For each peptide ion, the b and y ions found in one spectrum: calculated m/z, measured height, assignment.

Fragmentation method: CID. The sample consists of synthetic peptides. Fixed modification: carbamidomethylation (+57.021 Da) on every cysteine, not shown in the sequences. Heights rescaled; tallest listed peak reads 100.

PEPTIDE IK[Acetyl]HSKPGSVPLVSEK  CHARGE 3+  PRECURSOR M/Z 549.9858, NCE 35
211.132 / 1 b3++
284.197 / 24 b2+
318.695 / 2 b5++
336.700 / 17 y6++
363.187 / 3 y3+
367.221 / 1 b6++
386.234 / 2 y7++
395.732 / 4 b7++
421.256 / 10 b3+
429.750 / 2 y8++
439.248 / 3 b8++
462.256 / 6 y4+
488.782 / 40 b9++
506.787 / 27 y10++
508.288 / 6 b4+
537.309 / 2 b10++
570.835 / 4 y11++
575.340 / 4 y5+
593.851 / 3 b11++
614.351 / 12 y12++
636.383 / 9 b5+
643.385 / 4 b12++
672.393 / 50 y6+
682.880 / 100 y13++
686.901 / 2 b13++
751.422 / 3 b14++
767.933 / 7 y14++
771.461 / 4 y7+
790.457 / 1 b7+
858.493 / 2 y8+
915.515 / 2 y9+
976.557 / 6 b9+
1012.567 / 12 y10+
1140.662 / 2 y11+

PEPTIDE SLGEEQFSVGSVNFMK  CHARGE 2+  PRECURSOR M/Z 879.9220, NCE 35
258.145 / 1 b3+
278.153 / 3 y2+
387.187 / 5 b4+
425.222 / 10 y3+
441.231 / 1 y8++
516.230 / 5 b5+
539.265 / 29 y4+
558.281 / 1 y10++
622.311 / 8 y11++
638.333 / 16 y5+
644.289 / 14 b6+
686.832 / 4 y12++
725.365 / 17 y6+
751.353 / 5 y13++
779.864 / 22 y14++
782.387 / 100 y7+
791.357 / 26 b7+
836.406 / 9 y15++
968.487 / 50 y9+
977.457 / 22 b9+
1034.479 / 6 b10+
1115.555 / 32 y10+
1121.511 / 3 b11+
1220.579 / 6 b12+
1243.614 / 14 y11+
1334.622 / 5 b13+
1372.657 / 10 y12+
1481.691 / 5 b14+
1501.699 / 2 y13+
1558.721 / 2 y14+
1612.731 / 6 b15+

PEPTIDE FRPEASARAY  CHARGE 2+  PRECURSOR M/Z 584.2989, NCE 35
182.081 / 4 y1+
253.118 / 2 y2+
304.177 / 38 b2+
380.193 / 1 b7++
384.188 / 1 y7++
409.219 / 1 y3+
432.714 / 17 y8++
458.243 / 37 b8++
480.257 / 5 y4+
493.762 / 32 b9++
510.765 / 4 y9++
530.272 / 16 b4+
567.289 / 12 y5+
601.309 / 2 b5+
638.326 / 29 y6+
688.341 / 3 b6+
759.378 / 7 b7+
767.368 / 4 y7+
864.421 / 100 y8+
915.480 / 4 b8+
986.517 / 2 b9+

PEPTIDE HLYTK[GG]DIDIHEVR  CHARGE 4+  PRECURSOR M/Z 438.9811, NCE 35
175.119 / 1 y1+
251.150 / 9 b2+
270.648 / 11 y4++
274.187 / 5 y2+
327.190 / 100 y5++
332.842 / 2 y8+++
367.517 / 2 b8+++
379.203 / 7 b5++
384.704 / 10 y6++
403.230 / 11 y3+
405.212 / 1 b9+++
413.554 / 6 y9+++
414.214 / 7 b3+
447.237 / 2 y10+++
450.898 / 2 b10+++
493.259 / 2 b7++
493.912 / 8 b11+++
498.759 / 37 y8++
501.591 / 4 y11+++
515.261 / 5 b4+
526.935 / 4 b12+++
539.286 / 2 y12+++
540.289 / 6 y4+
550.772 / 23 b8++
607.314 / 2 b9++
619.828 / 2 y9++
653.373 / 1 y5+
768.400 / 1 y6+

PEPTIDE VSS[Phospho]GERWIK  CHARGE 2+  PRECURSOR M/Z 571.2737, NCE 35
187.108 / 13 b2+
260.197 / 16 y2+
301.692 / 3 y4++
348.639 / 2 b6++
354.106 / 18 b3+
366.214 / 1 y5++
394.724 / 51 y6++
411.128 / 2 b4+
441.679 / 3 b7++
446.276 / 32 y3+
478.223 / 94 y7++
498.221 / 56 b8++
521.740 / 7 y8++
540.170 / 34 b5+
602.377 / 57 y4+
696.271 / 19 b6+
731.420 / 4 y5+
788.441 / 100 y6+
882.351 / 18 b7+
955.440 / 11 y7+
995.435 / 64 b8+
1042.472 / 1 y8+

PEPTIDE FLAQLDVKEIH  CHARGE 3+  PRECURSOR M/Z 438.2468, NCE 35
156.077 / 1 y1+
261.160 / 13 b2+
269.161 / 2 y2+
313.187 / 15 y5++
427.243 / 2 y7++
491.272 / 4 y8++
522.790 / 1 b9++
526.790 / 100 y9++
583.332 / 15 y10++
688.366 / 3 b6+
853.478 / 1 y7+

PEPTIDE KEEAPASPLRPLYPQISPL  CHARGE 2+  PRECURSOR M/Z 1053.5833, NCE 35
458.225 / 4 b4+
626.314 / 2 b6+
654.382 / 20 y6+
697.414 / 1 y12++
713.346 / 7 b7+
726.896 / 2 b13++
817.445 / 5 y7+
824.975 / 1 y15++
839.452 / 15 b15++
860.493 / 1 y16++
895.994 / 62 b16++
923.483 / 6 b9+
925.015 / 4 y17++
930.529 / 19 y8+
939.510 / 100 b17++
988.036 / 7 b18++
989.536 / 2 y18++
1027.582 / 6 y9+
1079.584 / 12 b10+
1183.683 / 6 y10+
1289.721 / 10 b12+
1393.820 / 15 y12+
1452.785 / 45 b13+
1480.852 / 6 y13+
1551.889 / 2 y14+
1648.942 / 16 y15+
1677.896 / 1 b15+
1719.979 / 2 y16+
1790.980 / 3 b16+
1878.012 / 1 b17+

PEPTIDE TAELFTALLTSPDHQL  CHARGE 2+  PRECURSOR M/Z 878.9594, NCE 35
302.135 / 1 b3+
397.219 / 5 y3+
415.219 / 2 b4+
512.246 / 2 y4+
562.287 / 3 b5+
609.299 / 70 y5+
663.335 / 3 b6+
696.331 / 100 y6+
734.372 / 6 b7+
792.917 / 2 y14++
797.379 / 50 y7+
813.412 / 14 b15++
847.456 / 21 b8+
910.463 / 28 y8+
960.540 / 24 b9+
1023.547 / 18 y9+
1061.588 / 49 b10+
1094.584 / 10 y10+
1148.620 / 13 b11+
1195.632 / 13 y11+
1342.700 / 6 y12+
1455.784 / 1 y13+
1497.758 / 1 b14+

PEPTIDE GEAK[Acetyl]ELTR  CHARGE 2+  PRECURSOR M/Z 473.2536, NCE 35
175.119 / 9 y1+
187.071 / 19 b2+
258.108 / 10 b3+
259.650 / 1 y4++
276.167 / 55 y2+
344.703 / 9 y5++
380.222 / 100 y6++
386.198 / 6 b7++
389.251 / 24 y3+
428.214 / 32 b4+
444.743 / 5 y7++
518.293 / 62 y4+
557.257 / 10 b5+
670.341 / 37 b6+
688.399 / 31 y5+
759.436 / 42 y6+
771.388 / 12 b7+

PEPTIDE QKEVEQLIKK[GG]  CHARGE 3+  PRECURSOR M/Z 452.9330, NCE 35
243.140 / 1 b4++
251.671 / 2 y3++
261.156 / 3 y1+
308.213 / 5 y4++
371.690 / 3 b6++
372.242 / 7 y5++
389.251 / 9 y2+
428.232 / 100 b7++
436.764 / 3 y6++
485.272 / 3 b4+
486.298 / 1 y7++
502.335 / 27 y3+
548.822 / 1 b9++
550.819 / 4 y8++
614.314 / 30 b5+
615.419 / 16 y4+
742.373 / 2 b6+
743.477 / 2 y5+